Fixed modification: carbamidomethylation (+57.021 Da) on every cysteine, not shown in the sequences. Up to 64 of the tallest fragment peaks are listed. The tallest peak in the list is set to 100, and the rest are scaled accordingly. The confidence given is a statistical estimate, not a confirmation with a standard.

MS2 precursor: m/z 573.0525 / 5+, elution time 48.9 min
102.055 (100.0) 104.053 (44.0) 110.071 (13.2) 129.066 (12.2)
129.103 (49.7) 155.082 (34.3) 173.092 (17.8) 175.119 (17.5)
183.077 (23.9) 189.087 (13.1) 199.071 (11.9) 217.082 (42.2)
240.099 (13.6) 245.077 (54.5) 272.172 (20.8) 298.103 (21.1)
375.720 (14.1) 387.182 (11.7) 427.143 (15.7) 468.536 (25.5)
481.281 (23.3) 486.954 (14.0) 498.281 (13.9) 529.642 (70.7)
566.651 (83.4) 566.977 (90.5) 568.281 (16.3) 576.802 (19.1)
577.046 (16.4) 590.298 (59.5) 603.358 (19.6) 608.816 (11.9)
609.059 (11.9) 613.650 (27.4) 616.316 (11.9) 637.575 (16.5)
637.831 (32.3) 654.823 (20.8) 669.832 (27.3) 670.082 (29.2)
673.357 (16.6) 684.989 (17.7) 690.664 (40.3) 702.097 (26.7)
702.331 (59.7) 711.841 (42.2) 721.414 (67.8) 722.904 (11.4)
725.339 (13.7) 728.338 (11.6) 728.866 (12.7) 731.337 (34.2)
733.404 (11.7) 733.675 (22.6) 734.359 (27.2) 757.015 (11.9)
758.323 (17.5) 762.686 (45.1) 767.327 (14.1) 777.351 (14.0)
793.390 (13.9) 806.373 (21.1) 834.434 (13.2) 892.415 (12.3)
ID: EADEMSESAKETMNEGYDRAKDQAR, probability 90%
Molecular formula: C113H181N35O48S2
Precursor error: +0.8 ppm
Bonds covered: 10 of 24
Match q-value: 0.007
Observed mass: 2860.226 Da
Peaks accounted for: a1 at 102.055, immonium M at 104.053, a2 at 173.092, y1 at 175.119, b2-H2O at 183.077, b3-H2O at 298.103, b4-H2O at 427.143, y10^2 at 590.298, y11^2 at 654.823, y18^3 at 690.664, y12^2 at 711.841, y19^3 at 733.675, y20^3 at 762.686, y13^2 at 777.351, y21^3 at 806.373, y15^2 at 892.415

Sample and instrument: Experimental condition: material: tempeh; extract: SDS lysate, S-Trap tryptic peptides. Protease: trypsin. Tandem mass spectra were obtained on Orbitrap Exploris 480 by means of HCD fragmentation.